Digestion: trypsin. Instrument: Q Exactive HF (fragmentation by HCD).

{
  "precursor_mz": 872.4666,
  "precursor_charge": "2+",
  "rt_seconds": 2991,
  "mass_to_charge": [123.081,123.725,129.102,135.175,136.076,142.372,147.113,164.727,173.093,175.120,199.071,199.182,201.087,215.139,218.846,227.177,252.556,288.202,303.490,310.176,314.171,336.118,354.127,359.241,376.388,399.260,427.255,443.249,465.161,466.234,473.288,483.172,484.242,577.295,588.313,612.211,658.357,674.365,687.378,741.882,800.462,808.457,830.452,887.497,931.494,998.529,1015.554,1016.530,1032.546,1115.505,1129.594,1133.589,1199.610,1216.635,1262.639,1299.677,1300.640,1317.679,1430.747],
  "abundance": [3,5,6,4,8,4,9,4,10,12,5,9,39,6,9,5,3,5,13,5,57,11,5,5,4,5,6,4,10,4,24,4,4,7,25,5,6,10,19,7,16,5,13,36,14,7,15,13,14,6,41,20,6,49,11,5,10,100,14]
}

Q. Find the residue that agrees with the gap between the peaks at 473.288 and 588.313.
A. Spacing 115.025 -> aspartate (D), residue mass 115.027.

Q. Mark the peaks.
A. y1 +R 175.120, y2 +I 288.202, y3 +A 359.241, y4 +N 473.288, y5 +D 588.313, y6 +V 687.378, y7 +L 800.462, y8 +S 887.497, y9 +Q 1015.554, y10 +N 1129.594, y11 +S 1216.635, y12 +T 1317.679, y13 +I 1430.747, b2 +AE 201.087, b3 +L 314.171, b4 +I 427.255, y9-NH3 998.529, y11-NH3 1199.610, y12-H2O 1299.677, y12-NH3 1300.640, a2 173.093, a4 399.260, int. LI-CO 199.182, int. IT 215.139, int. LI 227.177

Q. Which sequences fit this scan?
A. AELITSNQSLVDNAIR (confidence 99%)

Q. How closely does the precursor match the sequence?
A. Theory gives m/z 872.4654; the error is then +1.4 ppm.

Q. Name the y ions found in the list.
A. y1, y2, y3, y4, y5, y6, y7, y8, y9, y10, y11, y12 and y13.

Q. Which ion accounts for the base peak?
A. The ion y12 accounts for m/z 1317.679: the last 12 residues (TSNQSLVDNAIR), charge 1+.